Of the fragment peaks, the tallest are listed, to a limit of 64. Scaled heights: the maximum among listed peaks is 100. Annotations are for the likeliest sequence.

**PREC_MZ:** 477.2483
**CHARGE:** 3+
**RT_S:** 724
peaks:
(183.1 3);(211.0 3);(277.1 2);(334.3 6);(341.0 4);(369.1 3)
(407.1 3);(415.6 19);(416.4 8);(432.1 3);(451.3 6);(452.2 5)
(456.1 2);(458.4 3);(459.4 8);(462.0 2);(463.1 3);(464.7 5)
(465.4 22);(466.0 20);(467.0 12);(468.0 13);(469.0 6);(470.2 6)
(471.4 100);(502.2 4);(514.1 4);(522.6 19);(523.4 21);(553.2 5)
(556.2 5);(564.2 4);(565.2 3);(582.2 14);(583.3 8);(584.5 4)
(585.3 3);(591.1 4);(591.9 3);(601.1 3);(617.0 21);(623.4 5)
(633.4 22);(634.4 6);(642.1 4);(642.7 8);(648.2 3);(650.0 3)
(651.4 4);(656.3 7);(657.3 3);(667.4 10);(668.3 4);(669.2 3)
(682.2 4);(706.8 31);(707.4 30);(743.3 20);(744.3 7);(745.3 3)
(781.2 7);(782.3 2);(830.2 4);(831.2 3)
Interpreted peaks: 553.2 = y4; 667.4 = y5 +N; 522.6 = y8²⁺ +TLY; 651.4 = y11²⁺ +GSI; 582.2 = b6-H2O; 633.4 = b11-H2O²⁺; 415.6 = y6²⁺ or y10³⁺; 471.4 = precursor-H2O³⁺; 668.3 = y5 isotope
Top hit: QGSITLYNYKDK (confident)
Formula: C64H100N16O21
Calculated monoisotopic mass: 1428.7249 Da
Error: -1.3 ppm
Matched intensity: 34%
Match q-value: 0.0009
Neutral mass: 1428.723 Da

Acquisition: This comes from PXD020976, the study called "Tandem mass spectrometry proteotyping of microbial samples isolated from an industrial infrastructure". Digestion protease: trypsin. Run on LTQ Orbitrap. MS2 resolution: low (0.5 m/z tolerance).